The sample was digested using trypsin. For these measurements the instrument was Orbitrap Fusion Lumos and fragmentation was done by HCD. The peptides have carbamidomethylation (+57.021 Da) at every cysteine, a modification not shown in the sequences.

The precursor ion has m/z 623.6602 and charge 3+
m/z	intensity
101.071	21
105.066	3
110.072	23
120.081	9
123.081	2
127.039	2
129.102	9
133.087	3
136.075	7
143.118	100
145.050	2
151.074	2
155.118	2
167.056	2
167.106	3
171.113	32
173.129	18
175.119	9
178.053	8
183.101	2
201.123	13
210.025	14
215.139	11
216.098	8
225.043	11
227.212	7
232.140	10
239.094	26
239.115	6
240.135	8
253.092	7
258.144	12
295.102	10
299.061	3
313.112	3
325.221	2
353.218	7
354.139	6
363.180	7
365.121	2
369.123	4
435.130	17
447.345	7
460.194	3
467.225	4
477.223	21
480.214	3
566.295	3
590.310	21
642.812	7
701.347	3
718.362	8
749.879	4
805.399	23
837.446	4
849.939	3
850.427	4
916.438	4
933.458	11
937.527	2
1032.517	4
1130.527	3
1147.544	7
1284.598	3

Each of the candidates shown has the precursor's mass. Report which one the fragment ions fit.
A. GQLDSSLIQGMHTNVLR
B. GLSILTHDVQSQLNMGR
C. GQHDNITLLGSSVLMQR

Final answer: B, GLSILTHDVQSQLNMGR.

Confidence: 99%
Fragment annotation: 101.071 imm. Q, 110.072 imm. H, 143.118 a2+, 171.113 b2+, 173.129 internal-LS-CO, 175.119 y1+, 201.123 internal-LS, 215.139 internal-LT, 216.098 internal-QS, 232.140 y2+, 239.115 y4++, 240.135 b3-H2O+, 253.092 internal-HD, 258.144 b3+, 353.218 b4-H2O+, 354.139 internal-THD, 363.180 y3+, 460.194 y4-NH3+, 467.225 y8++, 477.223 y4+, 590.310 y5+, 642.812 y11++, 701.347 y6-NH3+, 718.362 y6+, 749.879 y13++, 805.399 y7+, 837.446 b8+, 849.939 y15++, 916.438 y8-NH3+, 933.458 y8+, 1032.517 y9+, 1130.527 y10-NH3+, 1147.544 y10+, 1284.598 y11+